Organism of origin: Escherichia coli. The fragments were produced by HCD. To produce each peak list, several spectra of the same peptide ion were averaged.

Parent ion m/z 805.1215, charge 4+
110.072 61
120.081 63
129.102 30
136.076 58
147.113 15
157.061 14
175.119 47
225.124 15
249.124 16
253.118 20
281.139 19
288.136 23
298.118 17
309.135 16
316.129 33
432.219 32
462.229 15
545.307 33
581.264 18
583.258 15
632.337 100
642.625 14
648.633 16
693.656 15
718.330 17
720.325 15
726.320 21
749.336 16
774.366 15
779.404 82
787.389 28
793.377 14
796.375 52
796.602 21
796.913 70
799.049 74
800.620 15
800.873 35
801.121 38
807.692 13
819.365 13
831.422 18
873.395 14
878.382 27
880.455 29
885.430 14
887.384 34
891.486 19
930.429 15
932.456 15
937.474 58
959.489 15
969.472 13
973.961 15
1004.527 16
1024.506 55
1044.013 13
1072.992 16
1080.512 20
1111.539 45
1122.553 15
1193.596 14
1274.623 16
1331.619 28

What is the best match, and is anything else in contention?
EWLHDSQM(ox)DLHDIHIGYSSGTFSLQER (prob. 0.99)

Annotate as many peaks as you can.
110.072 = immonium H, 120.081 = immonium F, 136.076 = immonium Y, 175.119 = y1, 249.124 = internal TF, 288.136 = a2, 298.118 = b2-H2O, 316.129 = b2, 432.219 = y3, 545.307 = y4, 632.337 = y5, 648.633 = b16+++, 779.404 = y6, 800.620 = precursor-H2O++++, 800.873 = precursor-NH3++++, 801.121 = precursor-NH3++++ M+1, 878.382 = b7-H2O, 880.455 = y7, 887.384 = b14++, 930.429 = y24+++, 937.474 = y8, 973.961 = y17++, 1024.506 = y9, 1111.539 = y10, 1274.623 = y11, 1331.619 = y12

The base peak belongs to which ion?
m/z 632.337 represents y5, namely the last 5 residues (SLQER), charge 1+.

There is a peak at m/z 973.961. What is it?
The peak at m/z 973.961 is y17++: the last 17 residues (HDIHIGYSSGTFSLQER), charge 2+.

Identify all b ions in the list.
b2, b14 and b16.